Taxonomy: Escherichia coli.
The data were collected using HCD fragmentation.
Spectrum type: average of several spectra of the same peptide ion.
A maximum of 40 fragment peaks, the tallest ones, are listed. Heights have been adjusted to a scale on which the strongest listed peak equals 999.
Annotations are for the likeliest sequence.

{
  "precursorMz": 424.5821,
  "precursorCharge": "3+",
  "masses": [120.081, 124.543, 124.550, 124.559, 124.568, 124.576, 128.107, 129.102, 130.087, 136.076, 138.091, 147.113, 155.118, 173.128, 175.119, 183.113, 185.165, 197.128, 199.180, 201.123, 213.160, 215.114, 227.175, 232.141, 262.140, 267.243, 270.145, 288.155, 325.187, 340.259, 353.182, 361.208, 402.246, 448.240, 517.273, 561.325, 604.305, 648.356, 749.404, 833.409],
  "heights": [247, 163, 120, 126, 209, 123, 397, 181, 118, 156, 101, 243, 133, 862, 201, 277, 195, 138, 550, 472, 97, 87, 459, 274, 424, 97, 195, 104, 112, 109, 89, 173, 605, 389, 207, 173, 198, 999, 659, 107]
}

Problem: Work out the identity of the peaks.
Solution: y1 175.119, y2 232.141, y4 402.246, y5 517.273, y6 604.305, y9 833.409, b2 227.175, b3 340.259, y2-NH3 215.114, a2 199.180

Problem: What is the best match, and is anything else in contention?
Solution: IILVTGASDGIGR
P(correct): 0.99

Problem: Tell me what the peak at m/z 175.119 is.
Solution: m/z 175.119 corresponds to y1, i.e. the last residue (R), charge 1+.

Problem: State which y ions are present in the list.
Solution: y1, y2, y4, y5, y6 and y9.